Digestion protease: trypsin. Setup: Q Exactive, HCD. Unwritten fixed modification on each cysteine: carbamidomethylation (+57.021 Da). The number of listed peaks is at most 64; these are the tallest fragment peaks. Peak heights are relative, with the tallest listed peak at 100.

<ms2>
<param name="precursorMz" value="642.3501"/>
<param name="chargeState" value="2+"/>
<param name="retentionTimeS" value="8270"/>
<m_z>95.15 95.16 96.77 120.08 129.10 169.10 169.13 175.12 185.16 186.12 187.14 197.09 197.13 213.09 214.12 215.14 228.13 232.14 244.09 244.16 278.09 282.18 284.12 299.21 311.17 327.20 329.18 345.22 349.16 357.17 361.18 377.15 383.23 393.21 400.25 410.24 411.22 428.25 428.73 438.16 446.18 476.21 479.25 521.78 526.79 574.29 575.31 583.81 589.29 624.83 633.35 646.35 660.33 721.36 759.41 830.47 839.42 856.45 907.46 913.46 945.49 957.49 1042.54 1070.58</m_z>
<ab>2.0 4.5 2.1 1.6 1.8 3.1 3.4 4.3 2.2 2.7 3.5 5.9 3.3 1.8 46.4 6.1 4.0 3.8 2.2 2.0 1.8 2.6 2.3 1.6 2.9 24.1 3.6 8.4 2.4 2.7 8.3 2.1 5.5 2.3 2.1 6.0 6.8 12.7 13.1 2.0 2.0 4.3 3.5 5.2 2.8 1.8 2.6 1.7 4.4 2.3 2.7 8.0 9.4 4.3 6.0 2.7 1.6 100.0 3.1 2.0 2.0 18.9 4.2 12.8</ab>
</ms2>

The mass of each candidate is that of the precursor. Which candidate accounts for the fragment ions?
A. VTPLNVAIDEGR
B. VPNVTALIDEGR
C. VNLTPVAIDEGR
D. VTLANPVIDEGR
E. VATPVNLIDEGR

VNLTPVAIDEGR, choice C. Matching the b and y ions to the spectrum gives 7 for A, 8 for B, 14 for C, 6 for D and 5 for E.

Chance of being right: 99%
Matched peaks: 175.12 -> y1, 232.14 -> y2, 361.18 -> y3, 476.21 -> y4, 589.29 -> y5, 660.33 -> y6, 856.45 -> y8, 428.73 -> y8++, 957.49 -> y9, 479.25 -> y9++, 1070.58 -> y10, 214.12 -> b2, 327.20 -> b3, 428.25 -> b4, 839.42 -> y8-NH3, 526.79 -> y10-H2O++, 583.81 -> y11-H2O++, 197.09 -> b2-NH3, 410.24 -> b4-H2O, 411.22 -> b4-NH3, 186.12 -> a2, 299.21 -> a3, 400.25 -> a4, 169.13 -> int PV-CO, 187.14 -> int LT-CO, 197.13 -> int PV, 215.14 -> int LT, 228.13 -> int NL, 311.17 -> int NLT-H2O, 329.18 -> int NLT